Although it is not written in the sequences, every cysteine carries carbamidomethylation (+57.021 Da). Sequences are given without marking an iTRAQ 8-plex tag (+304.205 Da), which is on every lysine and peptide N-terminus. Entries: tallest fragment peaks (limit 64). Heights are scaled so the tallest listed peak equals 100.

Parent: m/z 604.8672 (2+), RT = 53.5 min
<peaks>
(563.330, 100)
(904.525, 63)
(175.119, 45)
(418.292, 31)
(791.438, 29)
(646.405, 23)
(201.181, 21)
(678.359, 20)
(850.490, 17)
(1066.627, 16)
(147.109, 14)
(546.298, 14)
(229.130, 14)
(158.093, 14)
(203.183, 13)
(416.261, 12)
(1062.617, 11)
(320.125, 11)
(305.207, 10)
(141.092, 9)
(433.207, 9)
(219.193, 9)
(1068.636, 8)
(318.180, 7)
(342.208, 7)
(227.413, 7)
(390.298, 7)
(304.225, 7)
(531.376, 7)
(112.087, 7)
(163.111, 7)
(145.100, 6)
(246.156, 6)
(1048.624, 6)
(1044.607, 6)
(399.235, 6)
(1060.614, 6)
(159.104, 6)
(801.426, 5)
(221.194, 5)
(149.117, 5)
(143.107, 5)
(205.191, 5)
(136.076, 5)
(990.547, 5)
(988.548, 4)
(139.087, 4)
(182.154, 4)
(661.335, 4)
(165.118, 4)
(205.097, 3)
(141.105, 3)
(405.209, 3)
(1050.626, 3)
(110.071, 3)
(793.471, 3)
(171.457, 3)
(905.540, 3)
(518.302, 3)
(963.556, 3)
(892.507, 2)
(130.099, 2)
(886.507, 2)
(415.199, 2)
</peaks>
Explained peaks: 175.119: y1+; 246.156: y2+; 416.261: y4+; 563.330: y5+; 678.359: y6+; 791.438: y7+; 418.292: b1+; 531.376: b2+; 646.405: b3+; 793.471: b4+; 850.490: b5+; 158.093: y1-NH3+; 229.130: y2-NH3+; 342.208: y3-NH3+; 399.235: y4-NH3+; 546.298: y5-NH3+; 661.335: y6-NH3+; 390.298: a1+; 205.097: internal FG; 318.180: internal FGL; 320.125: internal DFG; 433.207: internal IDFG; 112.087: Imm-R-NH3
Candidate: LIDFGLAR
Confidence: 0.50
Next best: ILDFGLAR (confidence 0.50)
Measured neutral mass: 1207.720 Da

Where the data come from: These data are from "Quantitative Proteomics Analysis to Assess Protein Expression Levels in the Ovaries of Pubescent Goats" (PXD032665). Sample species: Capra hircus. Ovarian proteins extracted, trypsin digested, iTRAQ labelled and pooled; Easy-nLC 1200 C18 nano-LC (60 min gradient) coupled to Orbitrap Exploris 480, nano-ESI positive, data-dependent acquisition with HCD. Sample conditions: strain: Anhui white goat; material: ovary; itraq mix: prepubertal and pubertal ovaries. The digestion used trypsin.